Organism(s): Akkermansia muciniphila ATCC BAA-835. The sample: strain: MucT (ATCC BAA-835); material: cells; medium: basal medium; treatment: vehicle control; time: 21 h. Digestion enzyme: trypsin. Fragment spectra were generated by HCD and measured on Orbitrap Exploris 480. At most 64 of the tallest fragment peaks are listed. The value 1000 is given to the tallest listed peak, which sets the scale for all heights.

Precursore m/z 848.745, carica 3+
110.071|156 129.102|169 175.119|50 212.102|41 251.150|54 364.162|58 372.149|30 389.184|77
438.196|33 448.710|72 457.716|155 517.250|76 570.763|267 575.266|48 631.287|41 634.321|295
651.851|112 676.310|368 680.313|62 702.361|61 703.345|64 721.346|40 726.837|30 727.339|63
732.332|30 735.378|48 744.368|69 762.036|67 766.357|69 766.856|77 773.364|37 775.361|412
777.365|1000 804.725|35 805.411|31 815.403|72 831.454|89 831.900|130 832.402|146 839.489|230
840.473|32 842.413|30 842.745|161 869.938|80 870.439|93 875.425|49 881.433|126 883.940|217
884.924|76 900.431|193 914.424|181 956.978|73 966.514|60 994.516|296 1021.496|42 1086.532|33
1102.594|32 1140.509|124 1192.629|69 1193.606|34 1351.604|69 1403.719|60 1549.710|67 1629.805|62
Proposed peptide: MKNQEIHLPTPNPEHPYGGGNGR selected as M+1 (90%)
Chemical formula: C109H167N35O34S
Precursor neutral mass: 2543.213 Da (M+1 peak)
Order not fixed by the main ion series: M1-K2, N3-Q4, P11-N12, P13-E14, G18-G22
Annotated peaks:
ion	m/z
H immonium	110.071
y1+	175.119
internal PN	212.102
internal IH	251.150
internal PEH	364.162
internal NQE	372.149
y8++	389.184
internal PNPE	438.196
y9++	457.716
y6+	517.250
y11++	570.763
b5+	631.287
y13++	676.310
y7+	680.313
b12++	702.361
y14++	726.837
b6-NH3+	727.339
b6+	744.368
y21+++	762.036
y15-H2O++	766.357
y15-NH3++	766.856
y15++	775.361
y8+	777.365
b14++	815.403
y16++	831.900
y16++ iso1	832.402
p-H2O+++	842.413
p-NH3+++	842.745
b15-NH3++	875.425
b7+	881.433
b15++	883.940
y17++	900.431
y9+	914.424
y18++	956.978
a8+	966.514
b8+	994.516
y19++	1021.496
y11+	1140.509
b10+	1192.629
y13+	1351.604
b12+	1403.719
y15+	1549.710
b14+	1629.805